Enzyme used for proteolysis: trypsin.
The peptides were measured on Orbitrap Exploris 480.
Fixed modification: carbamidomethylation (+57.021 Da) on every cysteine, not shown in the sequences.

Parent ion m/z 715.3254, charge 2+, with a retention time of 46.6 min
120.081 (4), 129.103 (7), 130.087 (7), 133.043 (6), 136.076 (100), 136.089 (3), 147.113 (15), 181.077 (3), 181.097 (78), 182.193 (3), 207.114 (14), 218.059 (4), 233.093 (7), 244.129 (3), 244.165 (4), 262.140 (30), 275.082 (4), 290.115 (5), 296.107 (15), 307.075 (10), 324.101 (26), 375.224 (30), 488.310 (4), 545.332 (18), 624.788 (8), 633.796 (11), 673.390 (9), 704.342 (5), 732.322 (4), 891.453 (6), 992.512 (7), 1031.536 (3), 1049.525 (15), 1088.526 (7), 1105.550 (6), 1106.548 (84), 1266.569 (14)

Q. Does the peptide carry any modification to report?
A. Yes, this peptide has dioxidation on W6.

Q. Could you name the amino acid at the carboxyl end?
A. Residue: lysine (K).

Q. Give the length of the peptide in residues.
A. Residue count: 12.

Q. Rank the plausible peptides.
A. YCGGTW[Dioxidation]QGIIDK, fairly high, 90%

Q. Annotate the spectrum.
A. y1-H2O 129.103, y1-NH3 130.087, C(cam) immonium 133.043, Y immonium 136.076, y1 147.113, internal CG 218.059, y2-H2O 244.129, y2 262.140, internal CGG 275.082, a2 296.107, b2 324.101, y3 375.224, y4 488.310, y5 545.332, y11-H2O++ 624.788, y11++ 633.796, y6 673.390, y7 891.453, y8 992.512, y9 1049.525, y10-H2O 1088.526, y10 1106.548, y11 1266.569

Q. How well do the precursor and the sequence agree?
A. Computed m/z 715.3245, giving +1.3 ppm error.

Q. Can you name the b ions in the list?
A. b2.

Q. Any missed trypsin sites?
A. No missed sites.

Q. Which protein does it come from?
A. Alpha-amylase A type-1/2 (amy1, P0C1B3, Aspergillus oryzae), residues 58 to 69; the same sequence is also encoded elsewhere (other genes: 1).